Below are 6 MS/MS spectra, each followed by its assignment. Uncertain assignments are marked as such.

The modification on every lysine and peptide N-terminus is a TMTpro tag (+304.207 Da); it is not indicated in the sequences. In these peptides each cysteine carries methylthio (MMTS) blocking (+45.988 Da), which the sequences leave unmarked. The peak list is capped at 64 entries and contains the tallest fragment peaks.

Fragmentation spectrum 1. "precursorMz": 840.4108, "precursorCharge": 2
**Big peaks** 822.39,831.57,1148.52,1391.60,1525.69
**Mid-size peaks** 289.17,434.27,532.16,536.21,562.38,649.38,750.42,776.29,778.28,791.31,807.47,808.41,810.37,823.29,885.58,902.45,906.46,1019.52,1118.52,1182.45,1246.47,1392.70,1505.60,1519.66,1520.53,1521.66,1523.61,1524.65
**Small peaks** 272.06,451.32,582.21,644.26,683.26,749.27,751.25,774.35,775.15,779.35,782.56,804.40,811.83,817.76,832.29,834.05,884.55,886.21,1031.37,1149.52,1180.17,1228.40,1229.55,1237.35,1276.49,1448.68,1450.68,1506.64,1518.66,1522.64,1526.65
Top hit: EQSEQLEQDNR [very high, 99%]
Modifications: only the fixed ones; Molecular formula: C61[13C]7H111N19[15N]2O28; Precursor mass error: -0.7 ppm; Backbone bonds with an ion: 10 of 10; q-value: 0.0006
Peak labels:
* 1391.60 = b9
* 1148.52 = b7
* 831.57 = prec-H2O²⁺
* 289.17 = y2
* 434.27 = b1
* 778.28 = b4
* 532.16 = y4
* 1246.47 = y10
* 1118.52 = y9
* 750.42 = a4
* 1019.52 = b6
* 906.46 = b5
* 649.38 = b3
* 1505.60 = b10
* 902.45 = y7
* 562.38 = b2
* 1392.70 = b9 isotope
* 644.26 = y5-NH3
* 1031.37 = y8
* 774.35 = y6
* 1506.64 = b10 isotope
* 272.06 = y2-NH3
* 779.35 = b4 isotope
* 1276.49 = b8
* 1149.52 = b7 isotope

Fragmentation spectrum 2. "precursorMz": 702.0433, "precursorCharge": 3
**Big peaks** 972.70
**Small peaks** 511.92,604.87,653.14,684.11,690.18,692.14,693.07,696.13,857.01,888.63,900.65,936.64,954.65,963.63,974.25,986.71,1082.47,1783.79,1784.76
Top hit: SSSSGSVGESSSKGPR [high, 90%]
Modifications: only the fixed ones; Molecular formula: C73[13C]14H148N22[15N]4O33; Precursor mass error: +1.3 ppm; Backbone bonds with an ion: 2 of 15; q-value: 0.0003
Peak labels:
* 511.92 = y7²⁺
* 696.13 = prec-H2O³⁺
* 857.01 = y15²⁺
* 1082.47 = b9

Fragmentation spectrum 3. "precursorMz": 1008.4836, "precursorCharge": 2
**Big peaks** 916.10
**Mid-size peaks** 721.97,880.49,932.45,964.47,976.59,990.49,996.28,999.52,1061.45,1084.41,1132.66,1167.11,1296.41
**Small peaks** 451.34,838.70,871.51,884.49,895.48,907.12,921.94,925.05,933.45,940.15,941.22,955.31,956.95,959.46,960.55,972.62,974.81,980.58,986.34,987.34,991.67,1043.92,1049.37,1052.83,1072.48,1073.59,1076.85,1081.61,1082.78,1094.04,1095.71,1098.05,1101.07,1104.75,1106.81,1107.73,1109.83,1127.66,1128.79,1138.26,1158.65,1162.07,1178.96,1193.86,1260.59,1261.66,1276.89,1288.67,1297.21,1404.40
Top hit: AAVEGTVEAGATVESTAC [low, 60%] or anything else [low, 40%]
Peak labels:
* 1084.41 = y11
* 999.52 = prec-H2O²⁺
* 932.45 = b7
* 1132.66 = b9
* 1061.45 = b8
* 1260.59 = b11
* 1261.66 = b11 isotope
* 884.49 = y9
* 955.31 = y10
* 933.45 = b7 isotope

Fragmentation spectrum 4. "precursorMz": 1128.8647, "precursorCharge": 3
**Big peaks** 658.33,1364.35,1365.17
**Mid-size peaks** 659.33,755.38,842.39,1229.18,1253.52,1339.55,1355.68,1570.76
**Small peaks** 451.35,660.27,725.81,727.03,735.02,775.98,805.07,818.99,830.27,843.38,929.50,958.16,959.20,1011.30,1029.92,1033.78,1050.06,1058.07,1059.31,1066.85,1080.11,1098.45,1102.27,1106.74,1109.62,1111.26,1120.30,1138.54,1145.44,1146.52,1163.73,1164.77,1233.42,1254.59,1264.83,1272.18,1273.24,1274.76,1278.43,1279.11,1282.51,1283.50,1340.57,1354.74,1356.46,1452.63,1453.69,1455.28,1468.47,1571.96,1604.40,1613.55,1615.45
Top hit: SSFESPAQDQSWMFLGHSEVGDPSLDAR [very high, 99%]
Modifications: only the fixed ones; Molecular formula: C141[13C]7H219N37[15N]2O50S; Precursor mass error: +1.0 ppm; Backbone bonds with an ion: 12 of 27; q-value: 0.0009
Peak labels:
* 1364.35 = b22²⁺
* 658.33 = y6
* 659.33 = y6 isotope
* 1339.55 = y13
* 1253.52 = b9
* 842.39 = b5
* 755.38 = b4
* 1145.44 = y11
* 1453.69 = y26²⁺
* 830.27 = y8
* 1282.51 = y12
* 1340.57 = y13 isotope
* 1254.59 = b9 isotope
* 1272.18 = y23²⁺
* 1146.52 = y11 isotope
* 929.50 = y9
* 1452.63 = y14
* 1138.54 = b8
* 843.38 = b5 isotope
* 1283.50 = y12 isotope

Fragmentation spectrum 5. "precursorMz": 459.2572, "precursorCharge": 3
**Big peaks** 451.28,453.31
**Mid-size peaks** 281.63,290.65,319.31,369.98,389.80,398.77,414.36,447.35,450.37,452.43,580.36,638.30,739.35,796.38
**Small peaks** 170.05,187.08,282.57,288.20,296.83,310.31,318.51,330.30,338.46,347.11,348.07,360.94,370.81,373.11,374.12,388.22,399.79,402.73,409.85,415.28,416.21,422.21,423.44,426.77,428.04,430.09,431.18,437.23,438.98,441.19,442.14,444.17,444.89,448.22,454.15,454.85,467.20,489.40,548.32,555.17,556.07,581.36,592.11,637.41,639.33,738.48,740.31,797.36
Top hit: ALCTGEK [high, 95%]
Modifications: only the fixed ones; Molecular formula: C46[13C]14H104N10[15N]4O17S2; Precursor mass error: +0.1 ppm; Backbone bonds with an ion: 5 of 6; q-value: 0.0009
Peak labels:
* 453.31 = prec-H2O³⁺
* 451.28 = y1
* 389.80 = b5-H2O²⁺
* 369.98 = y4²⁺ or b4²⁺
* 398.77 = b5²⁺
* 739.35 = b4
* 452.43 = y1 isotope
* 580.36 = y2
* 290.65 = y2²⁺
* 319.31 = y3²⁺
* 638.30 = b3
* 796.38 = b5
* 637.41 = y3
* 740.31 = b4 isotope
* 639.33 = b3 isotope
* 444.17 = y5²⁺
* 489.40 = b2
* 797.36 = b5 isotope
* 581.36 = y2 isotope

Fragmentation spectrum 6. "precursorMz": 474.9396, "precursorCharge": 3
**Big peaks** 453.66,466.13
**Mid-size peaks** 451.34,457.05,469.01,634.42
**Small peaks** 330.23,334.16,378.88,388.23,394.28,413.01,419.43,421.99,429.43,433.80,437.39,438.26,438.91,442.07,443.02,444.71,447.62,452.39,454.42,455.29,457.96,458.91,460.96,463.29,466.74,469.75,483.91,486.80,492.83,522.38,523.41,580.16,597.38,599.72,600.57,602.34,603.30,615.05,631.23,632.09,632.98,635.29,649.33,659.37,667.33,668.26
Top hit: M(+15.99)QSPHAK [high, 90%]
Modifications: oxidation on M1; Molecular formula: C49[13C]14H105N13[15N]4O17S; Precursor mass error: +1.7 ppm; Backbone bonds with an ion: 3 of 6; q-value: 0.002
Peak labels:
* 451.34 = y1
* 469.01 = prec-H2O³⁺
* 522.38 = y2
* 378.88 = y4²⁺
* 667.33 = b3
* 523.41 = y2 isotope
* 668.26 = b3 isotope

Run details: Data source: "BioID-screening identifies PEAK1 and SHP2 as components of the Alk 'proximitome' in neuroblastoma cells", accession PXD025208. The origin of the sample is Homo sapiens. Streptavidin pull-down of biotinylated proteins, on-bead LysC/trypsin digestion, TMTpro 16-plex labelling, high-pH reversed-phase fractionation into 5 fractions; nanoLC C18 on Orbitrap Fusion Lumos, SPS-MS3 reporter quantitation. Experimental condition: strain: neuroblastoma cell line expressing inducible ALK-BirA*; material: cells; extract: streptavidin pull-down of biotinylated proteins. The protease used was trypsin. Acquired on Orbitrap Fusion Lumos with CID. Expect fragment mass errors of up to 0.5 m/z.